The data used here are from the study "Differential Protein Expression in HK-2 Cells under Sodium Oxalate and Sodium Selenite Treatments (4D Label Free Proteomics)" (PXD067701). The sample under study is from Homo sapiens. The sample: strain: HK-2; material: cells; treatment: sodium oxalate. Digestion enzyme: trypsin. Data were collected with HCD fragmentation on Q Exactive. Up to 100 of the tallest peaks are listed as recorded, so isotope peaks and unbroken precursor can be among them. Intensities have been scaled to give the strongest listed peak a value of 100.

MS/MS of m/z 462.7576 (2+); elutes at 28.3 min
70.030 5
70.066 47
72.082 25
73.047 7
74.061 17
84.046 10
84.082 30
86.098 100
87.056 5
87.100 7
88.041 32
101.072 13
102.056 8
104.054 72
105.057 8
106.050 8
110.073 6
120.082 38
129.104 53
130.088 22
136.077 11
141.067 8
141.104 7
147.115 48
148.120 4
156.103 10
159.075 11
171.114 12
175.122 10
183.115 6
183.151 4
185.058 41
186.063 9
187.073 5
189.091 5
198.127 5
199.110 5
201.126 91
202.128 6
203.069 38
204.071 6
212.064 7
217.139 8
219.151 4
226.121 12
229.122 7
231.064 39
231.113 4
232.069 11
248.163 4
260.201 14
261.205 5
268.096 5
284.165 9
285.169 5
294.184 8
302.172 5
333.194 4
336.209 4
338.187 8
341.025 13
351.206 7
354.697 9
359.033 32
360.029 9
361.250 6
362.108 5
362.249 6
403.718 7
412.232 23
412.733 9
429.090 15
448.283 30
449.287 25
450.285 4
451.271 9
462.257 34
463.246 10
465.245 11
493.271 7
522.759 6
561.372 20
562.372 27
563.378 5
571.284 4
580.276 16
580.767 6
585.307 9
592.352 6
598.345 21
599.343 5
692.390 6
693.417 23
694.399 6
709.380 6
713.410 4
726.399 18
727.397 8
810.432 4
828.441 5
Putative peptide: TPQFLYR
ID confidence: highly likely, 85%
Other candidates: something else (less likely, 15%)
Modified residues: none | Chemical formula: C44H65N11O11 | Precursor mass error: +15.3 ppm | Bonds covered: 6 of 6 | Taxon: Homo sapiens | Stretches of unproven order: none
Ion assignments: imm P 70.066 | a1+ 74.061 | imm Q-NH3 84.046 | imm L/I 86.098 | imm L/I iso1 87.100 | imm Q 101.072 | imm F 120.082 | imm Y 136.077 | a2+ 171.114 | y1+ 175.122 | b2+ 199.110 | y2+ 338.187 | y6-NH3++ 403.718 | y6++ 412.232 | y6++ iso1 412.733 | y3+ 451.271 | y4+ 598.345 | y4+ iso1 599.343 | y5-NH3+ 709.380 | y5+ 726.399 | y5+ iso1 727.397